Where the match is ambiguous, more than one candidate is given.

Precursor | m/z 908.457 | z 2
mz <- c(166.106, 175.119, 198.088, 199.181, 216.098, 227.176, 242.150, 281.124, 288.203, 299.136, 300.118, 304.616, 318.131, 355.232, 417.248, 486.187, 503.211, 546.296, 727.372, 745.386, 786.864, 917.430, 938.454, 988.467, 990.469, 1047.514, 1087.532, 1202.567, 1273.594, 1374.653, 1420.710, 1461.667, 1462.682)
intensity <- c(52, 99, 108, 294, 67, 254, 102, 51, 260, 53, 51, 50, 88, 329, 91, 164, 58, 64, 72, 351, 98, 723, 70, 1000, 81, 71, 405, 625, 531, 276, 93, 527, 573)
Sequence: LLQSTADVAGDQAEEIR (prob. 0.99)
Modified residues: none | Formula: C75H126N22O30 | Theoretical neutral mass: 1814.9010 Da | Protein match: DUF883 domain-containing protein (PA3040, Q9HZG8) | Protein's organism: Pseudomonas aeruginosa | Measured neutral mass: 1814.899 Da | Residues whose order the peaks leave open: G10-D11, Q12-A13
Explained peaks: 175.119 -> y1, 198.088 -> internal QS-H2O, 199.181 -> a2, 216.098 -> internal QS, 227.176 -> b2, 242.150 -> internal LQ, 288.203 -> y2, 355.232 -> b3, 417.248 -> y3, 546.296 -> y4, 727.372 -> y6-H2O, 745.386 -> y6, 786.864 -> y15-NH3++, 917.430 -> y8, 988.467 -> y9, 1087.532 -> y10, 1202.567 -> y11, 1273.594 -> y12, 1374.653 -> y13, 1461.667 -> y14, 1462.682 -> y14 13C

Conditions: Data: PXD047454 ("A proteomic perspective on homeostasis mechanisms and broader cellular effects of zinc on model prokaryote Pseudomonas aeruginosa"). Organism of origin: Pseudomonas aeruginosa PAO1. Enzymatic digestion was performed using trypsin. Instrument = Q Exactive.